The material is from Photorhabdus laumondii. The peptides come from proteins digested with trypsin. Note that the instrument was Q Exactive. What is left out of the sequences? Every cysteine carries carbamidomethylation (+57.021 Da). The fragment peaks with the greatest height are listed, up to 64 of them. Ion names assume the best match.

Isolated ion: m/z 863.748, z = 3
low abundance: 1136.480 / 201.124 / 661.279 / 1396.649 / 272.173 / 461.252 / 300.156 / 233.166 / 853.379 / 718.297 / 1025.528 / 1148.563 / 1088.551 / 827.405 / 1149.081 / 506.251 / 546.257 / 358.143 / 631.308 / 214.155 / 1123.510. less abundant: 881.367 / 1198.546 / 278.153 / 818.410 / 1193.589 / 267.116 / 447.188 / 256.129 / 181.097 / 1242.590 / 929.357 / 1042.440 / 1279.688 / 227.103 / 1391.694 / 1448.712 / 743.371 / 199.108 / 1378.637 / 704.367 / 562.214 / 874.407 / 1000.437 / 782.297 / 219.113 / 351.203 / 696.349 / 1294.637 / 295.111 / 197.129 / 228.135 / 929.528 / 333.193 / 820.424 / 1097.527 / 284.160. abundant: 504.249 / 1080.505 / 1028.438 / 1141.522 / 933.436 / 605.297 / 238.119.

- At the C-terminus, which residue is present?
  Lysine, written K.

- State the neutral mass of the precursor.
  Taking the proton mass 1.00728 off the m/z and then multiplying by 3 gives 2588.222 Da.

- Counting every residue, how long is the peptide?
  23 amino acid residues.

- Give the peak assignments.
  * 181.097 = internal PT-H2O
* 197.129 = b2
* 199.108 = internal PT
* 201.124 = internal VT
* 227.103 = internal PE
* 238.119 = internal GPT-H2O
* 256.129 = internal GPT
* 278.153 = y2
* 358.143 = internal PEM
* 447.188 = internal PGYE
* 504.249 = y4
* 546.257 = b5
* 562.214 = internal PGYEN[Deamidated]
* 605.297 = y5
* 661.279 = b6
* 696.349 = y12^2+
* 704.367 = y6
* 818.410 = y7
* 853.379 = a8
* 881.367 = b8
* 933.436 = y8
* 1000.437 = a9
* 1028.438 = b9
* 1080.505 = y9
* 1123.510 = b10-H2O
* 1141.522 = b10
* 1193.589 = y10
* 1198.546 = b11
* 1294.637 = y11
* 1378.637 = b13-H2O
* 1391.694 = y12
* 1396.649 = b13
* 1448.712 = y13

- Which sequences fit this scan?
  VPGYEN[Deamidated]GYFIGPTLFDNVTPEMK - 98%